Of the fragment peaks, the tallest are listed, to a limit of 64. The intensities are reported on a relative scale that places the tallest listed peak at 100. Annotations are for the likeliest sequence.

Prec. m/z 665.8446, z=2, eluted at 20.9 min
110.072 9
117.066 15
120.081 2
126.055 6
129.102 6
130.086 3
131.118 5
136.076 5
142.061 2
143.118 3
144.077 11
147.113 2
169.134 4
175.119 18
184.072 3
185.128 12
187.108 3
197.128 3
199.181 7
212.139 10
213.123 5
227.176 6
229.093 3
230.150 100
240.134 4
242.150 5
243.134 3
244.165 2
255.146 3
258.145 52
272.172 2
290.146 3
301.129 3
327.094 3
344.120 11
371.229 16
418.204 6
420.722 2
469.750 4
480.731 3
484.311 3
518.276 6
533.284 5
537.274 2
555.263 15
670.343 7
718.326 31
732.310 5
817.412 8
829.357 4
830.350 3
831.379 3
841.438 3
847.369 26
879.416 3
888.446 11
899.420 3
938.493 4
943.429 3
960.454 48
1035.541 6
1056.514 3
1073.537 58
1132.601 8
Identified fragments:
ion	m/z
y1 +R	175.119
y2 +D	290.146
y3 +Q	418.204
y4 +H	555.263
y5 +Y	718.326
y6 +E	847.369
y7 +L	960.454
y7^2+	480.731
y8 +I	1073.537
y8^2+	537.274
b2 +(+57.02)-SI	258.145
b3 +I	371.229
b4 +L	484.311
y6-H2O	829.357
y6-NH3	830.350
y7-NH3	943.429
y8-NH3	1056.514
b2-H2O	240.134
a1	117.066
a2	230.150
internal II-CO	199.181
internal II	227.176
internal LE	243.134
internal YH	301.129
imm(H)	110.072
imm(Y)	136.076
Potential peptides:
* (+57.02)-SIILEYHQDR (confidence 30%)

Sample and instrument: Organism: Homo sapiens. Experimental condition: material: sputum. Digestion protease: trypsin. MS/MS acquired on Q Exactive HF.